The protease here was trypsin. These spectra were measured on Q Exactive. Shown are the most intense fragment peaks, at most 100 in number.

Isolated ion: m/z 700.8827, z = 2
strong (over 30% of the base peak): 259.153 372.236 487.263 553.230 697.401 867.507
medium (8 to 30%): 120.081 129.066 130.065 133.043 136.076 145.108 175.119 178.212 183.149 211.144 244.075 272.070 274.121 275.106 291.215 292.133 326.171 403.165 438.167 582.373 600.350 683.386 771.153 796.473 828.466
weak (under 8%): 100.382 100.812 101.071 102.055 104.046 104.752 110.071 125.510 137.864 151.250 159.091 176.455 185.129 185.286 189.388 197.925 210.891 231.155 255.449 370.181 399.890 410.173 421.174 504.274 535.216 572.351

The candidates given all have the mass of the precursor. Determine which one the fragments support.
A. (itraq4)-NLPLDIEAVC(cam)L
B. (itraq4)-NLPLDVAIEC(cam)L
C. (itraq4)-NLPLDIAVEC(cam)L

(itraq4)-NLPLDVAIEC(cam)L (B).

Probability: 0.99
Interpreted peaks:
Imm-E 102.055
Imm-C(cam) 133.043
whole tag 145.108
a1+ 231.155
b1+ 259.153
y2-H2O+ 274.121
y2+ 292.133
int. PLD 326.171
b2+ 372.236
y3-H2O+ 403.165
y3+ 421.174
b4+ 582.373
b5+ 697.401
b6+ 796.473
b7+ 867.507